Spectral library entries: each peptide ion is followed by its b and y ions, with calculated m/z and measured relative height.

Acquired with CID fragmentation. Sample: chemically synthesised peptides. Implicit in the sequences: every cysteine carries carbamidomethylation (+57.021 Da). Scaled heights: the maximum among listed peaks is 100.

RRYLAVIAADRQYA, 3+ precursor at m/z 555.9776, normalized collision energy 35
238.640,8 b3 2+
253.118,8 y2
269.143,2 y4 2+
295.182,17 b4 2+
313.210,12 b2
326.656,6 y5 2+
330.701,31 b5 2+
380.235,60 b6 2+
397.693,5 y7 2+
436.777,46 b7 2+
454.235,6 y8 2+
472.295,77 b8 2+
476.273,6 b3
503.769,3 y9 2+
507.814,26 b9 2+
537.278,100 y4
539.288,28 y10 2+
565.327,83 b10 2+
589.357,3 b4
643.378,57 b11 2+
652.305,18 y5
660.394,9 b5
677.362,11 y12 2+
707.407,8 b12 2+
723.342,68 y6
755.412,5 y13 2+
759.462,22 b6
788.939,3 b13 2+
794.379,100 y7
872.547,5 b7
907.463,31 y8
1006.532,9 y9
1077.569,3 y10
1190.653,3 y11

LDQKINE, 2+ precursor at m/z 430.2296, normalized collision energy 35
148.060,12 y1
229.118,56 b2
262.103,19 y2
299.682,1 b5 2+
316.174,7 y5 2+
357.177,15 b3
373.688,6 y6 2+
375.187,5 y3
485.272,8 b4
503.282,18 y4
598.356,20 b5
631.341,100 y5
712.399,30 b6
746.368,33 y6

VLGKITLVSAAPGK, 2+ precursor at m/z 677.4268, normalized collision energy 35
204.134,3 y2
213.160,3 b2
270.181,3 b3
301.187,56 y3
372.224,11 y4
398.276,18 b4
412.784,3 b8 2+
443.261,8 y5
456.300,1 b9 2+
478.792,1 y10 2+
491.818,2 b10 2+
511.360,38 b5
527.337,1 b11 2+
530.293,37 y6
542.840,6 y11 2+
571.351,57 y12 2+
575.863,2 b12 2+
604.374,2 b13 2+
612.408,18 b6
627.893,16 y13 2+
629.362,30 y7
725.492,21 b7
742.446,22 y8
824.560,30 b8
843.493,100 y9
911.592,8 b9
956.578,82 y10
982.630,14 b10
1053.667,74 b11
1084.672,3 y11
1141.694,22 y12
1207.741,3 b13

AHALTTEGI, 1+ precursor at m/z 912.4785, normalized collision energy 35
280.140,8 b3
393.224,17 b4
419.214,3 y4
494.272,19 b5
520.261,4 y5
595.320,20 b6
633.345,8 y6
704.383,16 y7
724.362,100 b7
781.384,53 b8
841.441,3 y8

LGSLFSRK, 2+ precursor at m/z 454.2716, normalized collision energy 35
147.113,3 y1
171.113,11 b2
258.145,22 b3
269.161,4 y4 2+
303.214,5 y2
325.703,22 y5 2+
369.219,76 y6 2+
371.229,6 b4
381.219,6 b7 2+
390.246,38 y3
397.730,92 y7 2+
518.297,3 b5
537.314,100 y4
650.398,25 y5
737.430,17 y6
761.430,10 b7
794.452,16 y7

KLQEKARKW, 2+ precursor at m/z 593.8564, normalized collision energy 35
205.097,1 y1
333.192,4 y2
349.713,3 b6 2+
370.245,1 b3
427.764,23 b7 2+
473.267,19 y7 2+
489.293,11 y3
491.811,100 b8 2+
499.287,3 b4
529.809,32 y8 2+
560.330,17 y4
688.425,14 y5
698.420,2 b6
817.468,12 y6
854.521,13 b7
945.526,8 y7
982.616,4 b8

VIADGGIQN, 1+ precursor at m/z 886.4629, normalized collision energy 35
261.119,4 y2
374.203,3 y3
399.224,4 b4
431.225,2 y4
456.245,2 b5
488.246,11 y5
513.267,22 b6
603.273,31 y6
626.351,76 b7
674.310,51 y7
754.409,100 b8
787.394,9 y8

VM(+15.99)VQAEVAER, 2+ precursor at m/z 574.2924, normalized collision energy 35
175.119,17 y1
247.111,15 b2
302.158,1 y5 2+
304.162,100 y2
346.180,8 b3
375.199,11 y3
401.706,9 y7 2+
451.241,6 y8 2+
474.267,17 y4
524.758,10 y9 2+
545.275,16 b5
603.310,14 y5
674.318,29 b6
773.386,8 b7
802.405,28 y7
844.423,3 b8
901.474,68 y8
973.466,35 b9
1048.509,1 y9

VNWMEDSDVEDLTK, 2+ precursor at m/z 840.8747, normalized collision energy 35
361.245,6 y3
400.198,29 b3
410.208,3 y7 2+
476.271,23 y4
511.238,2 y9 2+
531.238,10 b4
575.759,3 y10 2+
605.314,27 y5
641.279,7 y11 2+
660.281,19 b5
704.383,17 y6
734.319,100 y12 2+
775.308,21 b6
791.341,24 y13 2+
819.409,52 y7
862.340,6 b7
906.441,41 y8
977.367,9 b8
1021.468,74 y9
1076.435,17 b9
1150.511,94 y10
1205.478,12 b10
1281.552,51 y11
1320.505,8 b11
1433.589,9 b12
1467.631,24 y12
1534.637,9 b13

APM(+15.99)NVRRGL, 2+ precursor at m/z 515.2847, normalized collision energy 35
345.224,50 y3
357.722,36 y6 2+
421.227,100 b7 2+
430.175,14 b4
431.240,36 y7 2+
449.737,43 b8 2+
479.766,21 y8 2+
501.326,14 y4
600.394,7 y5
685.345,14 b6
714.437,7 y6